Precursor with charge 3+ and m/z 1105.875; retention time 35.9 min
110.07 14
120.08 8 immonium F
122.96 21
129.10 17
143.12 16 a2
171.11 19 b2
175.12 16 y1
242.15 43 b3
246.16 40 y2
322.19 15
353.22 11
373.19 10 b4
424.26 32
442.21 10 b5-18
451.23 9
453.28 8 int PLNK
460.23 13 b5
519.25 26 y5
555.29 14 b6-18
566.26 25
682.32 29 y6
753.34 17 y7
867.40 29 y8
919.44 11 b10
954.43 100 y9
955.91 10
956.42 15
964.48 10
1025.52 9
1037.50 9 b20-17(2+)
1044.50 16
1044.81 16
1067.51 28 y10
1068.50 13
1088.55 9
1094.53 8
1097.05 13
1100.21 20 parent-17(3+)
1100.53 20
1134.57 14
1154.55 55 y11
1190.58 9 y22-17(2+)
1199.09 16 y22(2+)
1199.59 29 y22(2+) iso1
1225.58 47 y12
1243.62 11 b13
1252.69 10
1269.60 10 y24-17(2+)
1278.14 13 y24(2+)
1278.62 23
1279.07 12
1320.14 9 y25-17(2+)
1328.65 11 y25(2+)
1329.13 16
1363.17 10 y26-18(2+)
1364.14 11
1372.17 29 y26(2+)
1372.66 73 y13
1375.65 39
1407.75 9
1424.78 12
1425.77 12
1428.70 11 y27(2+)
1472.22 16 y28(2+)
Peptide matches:
#1 AVAMSISTGTPLNKLSDEQFASISNAYGTDAR: 0.99
PTMs: none
Monoisotopic mass: 3314.6089 Da
Share of listed intensity explained: 65%
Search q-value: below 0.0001
Protein: Argininosuccinate lyase (argH, B2UQD9)
Protein positions: 391-422
Residues the ladder does not order: A1-V2, G9-T10, P11-N13, K14-Q19, G28-D30

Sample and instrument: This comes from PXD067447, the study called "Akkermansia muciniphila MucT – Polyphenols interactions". The sample originates from Akkermansia muciniphila ATCC BAA-835. Conditions of this sample: strain: MucT (ATCC BAA-835); material: cells; medium: basal medium; treatment: vehicle control; time: 21 h. The proteins were cleaved with trypsin. Instrument used: Orbitrap Exploris 480. Fragmentation used: HCD.